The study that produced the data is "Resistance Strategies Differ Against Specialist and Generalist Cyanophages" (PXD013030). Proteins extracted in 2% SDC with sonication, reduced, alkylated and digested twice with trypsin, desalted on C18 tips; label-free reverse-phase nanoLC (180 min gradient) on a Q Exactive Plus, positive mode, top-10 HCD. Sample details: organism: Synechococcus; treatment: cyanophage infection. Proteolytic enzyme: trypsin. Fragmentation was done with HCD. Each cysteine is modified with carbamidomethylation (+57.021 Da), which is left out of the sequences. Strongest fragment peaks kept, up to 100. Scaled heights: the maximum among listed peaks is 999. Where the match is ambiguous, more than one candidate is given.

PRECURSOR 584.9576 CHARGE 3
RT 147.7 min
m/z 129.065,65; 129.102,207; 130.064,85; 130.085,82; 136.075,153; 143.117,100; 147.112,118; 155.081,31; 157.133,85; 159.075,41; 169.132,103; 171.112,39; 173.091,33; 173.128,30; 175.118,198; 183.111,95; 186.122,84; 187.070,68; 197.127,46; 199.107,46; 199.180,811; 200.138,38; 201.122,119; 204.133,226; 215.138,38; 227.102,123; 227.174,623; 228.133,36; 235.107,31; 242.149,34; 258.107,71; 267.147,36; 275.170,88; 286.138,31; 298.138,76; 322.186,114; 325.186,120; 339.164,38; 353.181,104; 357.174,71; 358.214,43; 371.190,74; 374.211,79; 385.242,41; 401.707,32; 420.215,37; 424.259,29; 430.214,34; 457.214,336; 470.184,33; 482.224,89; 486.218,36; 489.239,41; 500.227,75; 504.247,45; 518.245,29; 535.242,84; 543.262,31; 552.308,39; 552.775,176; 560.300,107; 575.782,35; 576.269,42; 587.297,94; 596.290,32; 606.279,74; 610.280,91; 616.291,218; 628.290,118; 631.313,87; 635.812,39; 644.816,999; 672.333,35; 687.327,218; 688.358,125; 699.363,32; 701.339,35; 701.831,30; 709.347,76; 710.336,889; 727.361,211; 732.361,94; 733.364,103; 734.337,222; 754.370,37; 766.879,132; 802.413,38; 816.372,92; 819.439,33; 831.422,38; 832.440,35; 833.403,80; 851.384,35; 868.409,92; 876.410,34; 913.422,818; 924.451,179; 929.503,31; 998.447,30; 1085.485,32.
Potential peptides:
#1 EAGIEQVIPEAPEQDK	0.99
Modified residues: none
Molecular formula: C75H121N19O29
Calculated monoisotopic mass: 1751.8578 Da
Bond coverage: 9 of 15
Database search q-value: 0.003
Neutral mass: 1751.851 Da
Explained peaks: 129.102 = y1-H2O; 130.085 = y1-NH3; 147.112 = y1; 173.091 = a2; 242.149 = AGI internal; 258.107 = b3; 298.138 = PEA internal; 339.164 = EQV-H2O internal; 353.181 = b4-H2O; 357.174 = EQV internal; 371.190 = b4; 457.214 = y8²⁺; 470.184 = PEQD internal; 482.224 = b5-H2O; 610.280 = b6-H2O; 616.291 = y5; 628.290 = b6; 687.327 = y6; 699.363 = a7; 709.347 = b7-H2O; 710.336 = b7-NH3; 727.361 = b7; 816.372 = y7; 913.422 = y8